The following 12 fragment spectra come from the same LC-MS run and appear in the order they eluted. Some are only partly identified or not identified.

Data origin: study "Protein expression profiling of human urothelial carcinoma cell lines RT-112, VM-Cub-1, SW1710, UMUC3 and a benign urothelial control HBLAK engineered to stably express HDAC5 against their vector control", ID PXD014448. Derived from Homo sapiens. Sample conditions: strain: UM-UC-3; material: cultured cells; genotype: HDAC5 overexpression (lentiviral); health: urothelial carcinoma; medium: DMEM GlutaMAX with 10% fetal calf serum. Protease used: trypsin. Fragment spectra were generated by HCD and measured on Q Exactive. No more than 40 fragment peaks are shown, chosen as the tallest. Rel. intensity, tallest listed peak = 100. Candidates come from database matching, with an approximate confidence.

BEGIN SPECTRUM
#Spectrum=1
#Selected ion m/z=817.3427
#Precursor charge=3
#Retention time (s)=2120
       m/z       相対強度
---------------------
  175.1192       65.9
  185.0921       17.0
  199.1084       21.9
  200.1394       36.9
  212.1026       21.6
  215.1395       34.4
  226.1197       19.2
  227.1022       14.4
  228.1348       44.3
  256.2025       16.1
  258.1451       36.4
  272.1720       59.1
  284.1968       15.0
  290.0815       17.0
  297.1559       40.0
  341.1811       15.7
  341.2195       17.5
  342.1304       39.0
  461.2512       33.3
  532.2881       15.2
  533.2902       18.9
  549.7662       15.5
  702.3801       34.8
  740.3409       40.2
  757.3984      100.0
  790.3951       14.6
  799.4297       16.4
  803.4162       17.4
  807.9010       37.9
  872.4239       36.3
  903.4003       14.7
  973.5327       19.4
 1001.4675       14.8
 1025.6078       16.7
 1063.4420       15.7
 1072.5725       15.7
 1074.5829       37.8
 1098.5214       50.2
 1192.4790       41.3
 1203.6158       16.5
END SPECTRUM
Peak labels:
y3 +WQK: 461.2512
y4 +A: 532.2881
y6 +PQ: 757.3984
y7 +D: 872.4239
y8 +E: 1001.4675
y9 +P: 1098.5214
y9++: 549.7662
b2 +[Carbamidomethyl]-GP: 212.1026
b6: 740.3409
b7 +Y: 903.4003
b8 +C[Carbamidomethyl]: 1063.4420
b9 +E: 1192.4790
y2-NH3: 258.1451
PQA internal: 297.1559
PED internal: 342.1304
Potential peptides:
1. [Carbamidomethyl]-GPVYHEYC[Carbamidomethyl]EC[Carbamidomethyl]PEDPQAWQK [55%]

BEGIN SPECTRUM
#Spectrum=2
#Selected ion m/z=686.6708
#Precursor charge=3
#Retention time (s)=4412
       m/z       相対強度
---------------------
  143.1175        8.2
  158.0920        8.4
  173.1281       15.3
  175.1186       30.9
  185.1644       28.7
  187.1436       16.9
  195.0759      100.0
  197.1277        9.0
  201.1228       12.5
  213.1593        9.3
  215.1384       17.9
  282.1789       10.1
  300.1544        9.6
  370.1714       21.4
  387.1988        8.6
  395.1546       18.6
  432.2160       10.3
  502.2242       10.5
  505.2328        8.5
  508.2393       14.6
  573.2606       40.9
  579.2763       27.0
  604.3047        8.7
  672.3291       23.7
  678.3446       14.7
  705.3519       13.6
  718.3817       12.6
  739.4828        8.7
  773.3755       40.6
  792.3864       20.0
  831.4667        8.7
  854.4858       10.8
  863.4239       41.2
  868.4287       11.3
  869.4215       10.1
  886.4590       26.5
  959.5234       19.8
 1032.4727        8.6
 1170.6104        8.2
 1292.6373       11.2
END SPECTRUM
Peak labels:
y1 +R: 175.1186
y1-NH3: 158.0920
b13-NH3++: 869.4215
Potential peptides:
1. QEQLEREQLEWERER [25%]
2. [Carbamidomethyl]-AAVQELSSSILAGEDPEER [10%]
Another sequence also explains some of the peaks.

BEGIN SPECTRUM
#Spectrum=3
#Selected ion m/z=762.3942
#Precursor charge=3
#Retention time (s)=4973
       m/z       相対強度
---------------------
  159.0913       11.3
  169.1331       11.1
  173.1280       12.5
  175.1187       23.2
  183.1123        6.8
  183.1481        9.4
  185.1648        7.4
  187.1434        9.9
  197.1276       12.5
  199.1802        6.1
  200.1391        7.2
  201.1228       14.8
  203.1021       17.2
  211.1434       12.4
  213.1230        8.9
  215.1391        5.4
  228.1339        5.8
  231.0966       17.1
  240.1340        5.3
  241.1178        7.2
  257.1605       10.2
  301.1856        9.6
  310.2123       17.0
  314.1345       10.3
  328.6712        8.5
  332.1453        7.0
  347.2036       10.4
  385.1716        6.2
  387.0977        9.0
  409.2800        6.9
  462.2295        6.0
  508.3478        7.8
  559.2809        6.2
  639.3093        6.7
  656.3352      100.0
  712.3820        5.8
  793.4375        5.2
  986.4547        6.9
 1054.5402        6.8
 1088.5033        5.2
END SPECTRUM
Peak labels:
y1 +R: 175.1187
y3 +TA: 347.2036
y4 +D: 462.2295
y5 +P: 559.2809
y6 +P: 656.3352
y6++: 328.6712
y10: 986.4547
b2 +TE: 231.0966
b3 +T: 332.1453
b7: 712.3820
y6-NH3: 639.3093
b3-H2O: 314.1345
b4-H2O: 385.1716
b8-H2O: 793.4375
a2: 203.1021
PL-CO internal: 183.1481
PL internal: 211.1434
PLV internal: 310.2123
PLVV internal: 409.2800
PLVVV internal: 508.3478
Potential peptides:
1. TETAPLVVVVSTTGTGDPPDTAR as its M+1 isotope [90%]
Chemical formula: C97H162N26O37 | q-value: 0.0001

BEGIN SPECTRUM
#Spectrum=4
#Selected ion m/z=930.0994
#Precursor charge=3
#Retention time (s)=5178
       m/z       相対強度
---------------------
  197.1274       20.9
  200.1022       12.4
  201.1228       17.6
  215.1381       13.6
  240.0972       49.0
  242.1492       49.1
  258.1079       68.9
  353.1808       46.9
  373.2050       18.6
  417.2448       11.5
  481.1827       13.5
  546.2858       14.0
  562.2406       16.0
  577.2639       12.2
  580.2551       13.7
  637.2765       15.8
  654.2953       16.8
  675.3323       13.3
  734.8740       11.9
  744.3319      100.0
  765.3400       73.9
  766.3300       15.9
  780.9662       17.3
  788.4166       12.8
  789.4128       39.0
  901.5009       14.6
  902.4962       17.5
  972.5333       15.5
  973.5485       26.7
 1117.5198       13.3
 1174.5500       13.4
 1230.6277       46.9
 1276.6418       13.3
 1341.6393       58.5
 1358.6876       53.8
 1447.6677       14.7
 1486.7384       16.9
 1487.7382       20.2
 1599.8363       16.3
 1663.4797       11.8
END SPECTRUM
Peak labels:
y3 +PEK: 373.2050
y6 +PC[Carbamidomethyl]N: 744.3319
y11: 1341.6393
b4: 481.1827
b5 +V: 580.2551
b6 +G: 637.2765
b7 +Q: 765.3400
b14: 1447.6677
b5-H2O: 562.2406
Potential peptides:
1. C[Pyro-carbamidomethyl]LHSVGQPLTGQGEPVSQWPC[Carbamidomethyl]NPEK [35%]

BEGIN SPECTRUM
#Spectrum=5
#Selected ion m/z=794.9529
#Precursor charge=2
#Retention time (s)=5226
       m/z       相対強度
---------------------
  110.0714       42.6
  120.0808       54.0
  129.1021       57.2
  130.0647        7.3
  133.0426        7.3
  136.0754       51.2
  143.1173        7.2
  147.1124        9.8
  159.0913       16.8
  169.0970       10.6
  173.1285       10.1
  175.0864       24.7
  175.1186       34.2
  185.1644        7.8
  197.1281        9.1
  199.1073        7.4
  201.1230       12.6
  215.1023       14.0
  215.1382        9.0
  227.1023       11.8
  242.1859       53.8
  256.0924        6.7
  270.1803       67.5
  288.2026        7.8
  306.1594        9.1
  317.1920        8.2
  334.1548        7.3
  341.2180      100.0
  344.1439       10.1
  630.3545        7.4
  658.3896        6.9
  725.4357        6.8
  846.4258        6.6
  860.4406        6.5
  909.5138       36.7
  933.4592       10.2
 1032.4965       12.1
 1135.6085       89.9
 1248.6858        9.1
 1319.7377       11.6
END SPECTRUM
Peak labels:
y1 +R: 175.1186
y2 +L: 288.2026
y7: 725.4357
y9 +PS: 909.5138
y11 +PE: 1135.6085
y12 +L: 1248.6858
y13 +A: 1319.7377
b2 +[Carbamidomethyl]-VL: 270.1803
b3 +A: 341.2180
a1: 129.1021
a2: 242.1859
PA internal: 169.0970
TL-H2O internal: 197.1281
PT internal: 199.1073
TL internal: 215.1382
PE internal: 227.1023
Potential peptides:
1. [Carbamidomethyl]-VLALPEPSPAAPTLR [60%]

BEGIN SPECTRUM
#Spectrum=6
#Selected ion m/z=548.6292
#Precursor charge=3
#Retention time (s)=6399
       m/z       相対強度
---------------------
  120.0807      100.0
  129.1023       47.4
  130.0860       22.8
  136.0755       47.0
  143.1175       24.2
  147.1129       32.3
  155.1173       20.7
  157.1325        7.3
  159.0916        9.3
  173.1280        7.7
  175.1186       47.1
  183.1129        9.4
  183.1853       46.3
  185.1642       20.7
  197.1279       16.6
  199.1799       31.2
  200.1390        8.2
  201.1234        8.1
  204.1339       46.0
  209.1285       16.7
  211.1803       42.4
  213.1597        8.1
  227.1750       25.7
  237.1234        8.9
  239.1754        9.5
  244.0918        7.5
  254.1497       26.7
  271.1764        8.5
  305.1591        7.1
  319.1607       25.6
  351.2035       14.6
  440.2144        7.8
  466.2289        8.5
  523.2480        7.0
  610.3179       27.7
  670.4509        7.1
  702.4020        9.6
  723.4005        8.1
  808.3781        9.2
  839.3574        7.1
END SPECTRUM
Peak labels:
y1 +K: 147.1129
y3 +GF: 351.2035
y4 +D: 466.2289
y5 +G: 523.2480
y8 +GEV: 808.3781
b5: 610.3179
b6 +I: 723.4005
y1-H2O: 129.1023
y1-NH3: 130.0860
a1: 143.1175
PVEN internal: 440.2144
F immonium: 120.0807
Potential peptides:
1. [Carbamidomethyl]-IPVENILGEVGDGFK [70%]

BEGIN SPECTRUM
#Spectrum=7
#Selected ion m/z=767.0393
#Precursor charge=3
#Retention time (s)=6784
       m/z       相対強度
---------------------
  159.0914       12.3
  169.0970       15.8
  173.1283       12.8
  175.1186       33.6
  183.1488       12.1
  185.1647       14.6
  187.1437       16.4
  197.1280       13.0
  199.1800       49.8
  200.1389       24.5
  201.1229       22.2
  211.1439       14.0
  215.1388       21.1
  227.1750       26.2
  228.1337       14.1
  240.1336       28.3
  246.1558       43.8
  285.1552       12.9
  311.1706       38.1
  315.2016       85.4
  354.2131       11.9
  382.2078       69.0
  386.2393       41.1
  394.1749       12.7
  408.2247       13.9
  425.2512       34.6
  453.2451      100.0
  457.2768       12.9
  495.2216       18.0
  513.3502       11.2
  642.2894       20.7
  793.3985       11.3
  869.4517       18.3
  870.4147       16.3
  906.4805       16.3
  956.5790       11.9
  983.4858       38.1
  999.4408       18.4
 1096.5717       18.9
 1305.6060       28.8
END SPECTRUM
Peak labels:
y3 +SC[Carbamidomethyl]K: 394.1749
y4 +T: 495.2216
y5 +F: 642.2894
y8 +EDI: 999.4408
Potential peptides:
1. [Carbamidomethyl]-LALMLNDMELVEDIFTSC[Carbamidomethyl]K [15%]
2. LALM[Carbamidomethyl]LNDMELVEDIFTSC[Carbamidomethyl]K [5%]
3. LALMLNDM[Carbamidomethyl]ELVEDIFTSC[Carbamidomethyl]K [5%]
Positional isomers that this scan does not fully resolve.

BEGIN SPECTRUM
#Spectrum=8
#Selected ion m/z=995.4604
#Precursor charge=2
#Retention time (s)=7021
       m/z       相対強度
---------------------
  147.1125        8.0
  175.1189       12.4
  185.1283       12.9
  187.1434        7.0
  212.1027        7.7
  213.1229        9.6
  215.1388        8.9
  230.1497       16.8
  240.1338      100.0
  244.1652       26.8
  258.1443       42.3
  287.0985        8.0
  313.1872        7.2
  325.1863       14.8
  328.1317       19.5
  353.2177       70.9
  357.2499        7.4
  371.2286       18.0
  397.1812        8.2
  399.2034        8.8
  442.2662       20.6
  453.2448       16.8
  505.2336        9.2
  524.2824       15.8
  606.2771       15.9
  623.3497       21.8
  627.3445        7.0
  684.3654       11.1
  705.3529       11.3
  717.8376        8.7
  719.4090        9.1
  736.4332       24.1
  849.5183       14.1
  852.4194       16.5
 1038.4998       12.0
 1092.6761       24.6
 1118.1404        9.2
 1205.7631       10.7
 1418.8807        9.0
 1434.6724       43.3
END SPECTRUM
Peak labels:
y1 +R: 175.1189
y5: 505.2336
y6 +T: 606.2771
y7 +V: 705.3529
y8 +F: 852.4194
y9 +W: 1038.4998
y13: 1434.6724
y13++: 717.8376
b3 +C[Pyro-carbamidomethyl]IA: 328.1317
VTG-H2O internal: 240.1338
VTG internal: 258.1443
PGNQ internal: 397.1812
Potential peptides:
1. C[Pyro-carbamidomethyl]IAVEPGNQWFVTGSADR [40%]

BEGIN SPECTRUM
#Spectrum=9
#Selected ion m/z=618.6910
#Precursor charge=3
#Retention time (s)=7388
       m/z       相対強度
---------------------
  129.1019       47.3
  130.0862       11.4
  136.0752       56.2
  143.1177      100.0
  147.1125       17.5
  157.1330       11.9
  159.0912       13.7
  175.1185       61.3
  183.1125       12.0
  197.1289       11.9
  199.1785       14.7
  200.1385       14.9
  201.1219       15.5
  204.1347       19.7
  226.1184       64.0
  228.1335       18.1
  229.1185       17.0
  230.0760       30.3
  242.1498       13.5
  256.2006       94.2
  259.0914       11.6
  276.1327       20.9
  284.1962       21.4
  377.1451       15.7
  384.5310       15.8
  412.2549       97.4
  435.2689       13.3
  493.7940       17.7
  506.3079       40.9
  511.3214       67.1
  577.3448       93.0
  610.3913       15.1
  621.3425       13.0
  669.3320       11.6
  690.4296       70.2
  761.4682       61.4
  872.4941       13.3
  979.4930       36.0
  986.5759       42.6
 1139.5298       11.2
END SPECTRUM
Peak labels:
y1 +R: 175.1185
y3 +FL: 435.2689
y4 +A: 506.3079
y5 +A: 577.3448
y6 +L: 690.4296
y7 +A: 761.4682
y9 +PQ: 986.5759
y9++: 493.7940
b2 +[Carbamidomethyl]-LL: 284.1962
b3 +Q: 412.2549
b4 +V: 511.3214
b5 +V: 610.3913
y8-NH3: 872.4941
a1: 143.1177
a2: 256.2006
QV-CO internal: 200.1385
VE-CO internal: 201.1219
PQ internal: 226.1184
QV internal: 228.1335
VE internal: 229.1185
LQ internal: 242.1498
EE internal: 259.0914
Potential peptides:
1. [Carbamidomethyl]-LLQVVEEPQALAAFLR [70%]

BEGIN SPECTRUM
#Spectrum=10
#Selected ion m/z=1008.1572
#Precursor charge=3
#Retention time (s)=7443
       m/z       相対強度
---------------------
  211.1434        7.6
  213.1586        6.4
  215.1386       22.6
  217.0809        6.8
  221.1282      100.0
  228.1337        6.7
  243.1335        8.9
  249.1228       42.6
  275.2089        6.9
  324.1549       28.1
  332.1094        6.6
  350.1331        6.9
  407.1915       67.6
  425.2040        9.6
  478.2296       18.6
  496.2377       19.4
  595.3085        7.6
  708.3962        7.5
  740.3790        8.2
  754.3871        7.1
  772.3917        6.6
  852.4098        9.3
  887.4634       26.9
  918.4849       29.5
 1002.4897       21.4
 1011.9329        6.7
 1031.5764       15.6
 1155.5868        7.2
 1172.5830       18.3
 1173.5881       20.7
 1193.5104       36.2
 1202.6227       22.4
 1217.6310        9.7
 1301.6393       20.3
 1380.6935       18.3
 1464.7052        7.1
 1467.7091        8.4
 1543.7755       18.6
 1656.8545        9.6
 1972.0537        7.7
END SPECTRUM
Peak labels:
y2 +KK: 275.2089
y9: 918.4849
y10 +I: 1031.5764
y11 +W: 1217.6310
y12 +Y: 1380.6935
y13 +Y: 1543.7755
y13++: 772.3917
y14 +I: 1656.8545
b2 +TF: 249.1228
a2: 221.1282
IGG internal: 228.1337
Potential peptides:
1. TFLDDSGSLNWEIYYWIGGEATLDKK as its M+1 isotope [70%]
2. TFLDDSGSLN[Deamidated]WEIYYWIGGEATLDKK [20%]
A deamidated peptide is hard to tell from a heavier isotope of the unmodified one.

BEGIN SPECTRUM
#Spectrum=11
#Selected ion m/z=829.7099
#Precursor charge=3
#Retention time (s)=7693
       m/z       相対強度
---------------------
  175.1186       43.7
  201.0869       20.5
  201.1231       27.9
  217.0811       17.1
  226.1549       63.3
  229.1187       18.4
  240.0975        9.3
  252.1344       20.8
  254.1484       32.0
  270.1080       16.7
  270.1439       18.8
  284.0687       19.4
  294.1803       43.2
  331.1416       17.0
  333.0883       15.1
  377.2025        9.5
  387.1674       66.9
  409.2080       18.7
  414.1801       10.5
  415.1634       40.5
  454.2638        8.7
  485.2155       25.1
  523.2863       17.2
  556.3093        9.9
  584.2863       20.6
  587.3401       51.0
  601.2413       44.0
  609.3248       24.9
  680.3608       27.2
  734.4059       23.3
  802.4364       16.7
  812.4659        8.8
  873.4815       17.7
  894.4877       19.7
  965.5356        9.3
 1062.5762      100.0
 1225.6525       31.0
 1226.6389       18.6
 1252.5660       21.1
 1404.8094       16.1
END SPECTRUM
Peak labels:
y2 +FK: 294.1803
y3 +D: 409.2080
y5 +SI: 609.3248
y6 +A: 680.3608
y8 +TI: 894.4877
y9 +A: 965.5356
y10 +P: 1062.5762
y11 +Y: 1225.6525
b4: 415.1634
b5 +W: 601.2413
y10-NH3++: 523.2863
b3-H2O: 284.0687
a4: 387.1674
PAT-H2O internal: 252.1344
PAT internal: 270.1439
GC[Carbamidomethyl]I internal: 331.1416
DGC[Carbamidomethyl] internal: 333.0883
PATIA internal: 454.2638
Potential peptides:
1. C[Pyro-carbamidomethyl]SAIWSEDGC[Carbamidomethyl]IYPATIASIDFK [40%]

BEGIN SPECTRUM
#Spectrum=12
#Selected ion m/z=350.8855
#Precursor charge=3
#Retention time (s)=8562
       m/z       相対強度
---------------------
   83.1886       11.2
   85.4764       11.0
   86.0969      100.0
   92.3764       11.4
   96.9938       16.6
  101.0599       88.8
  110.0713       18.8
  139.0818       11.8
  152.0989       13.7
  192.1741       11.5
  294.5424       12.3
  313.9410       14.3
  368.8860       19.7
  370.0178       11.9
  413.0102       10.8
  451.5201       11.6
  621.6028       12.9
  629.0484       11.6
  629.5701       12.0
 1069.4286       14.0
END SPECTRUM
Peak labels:
L/I immonium: 86.0969
Potential peptides:
1. IYSQKIGIK as its M+1 isotope [40%]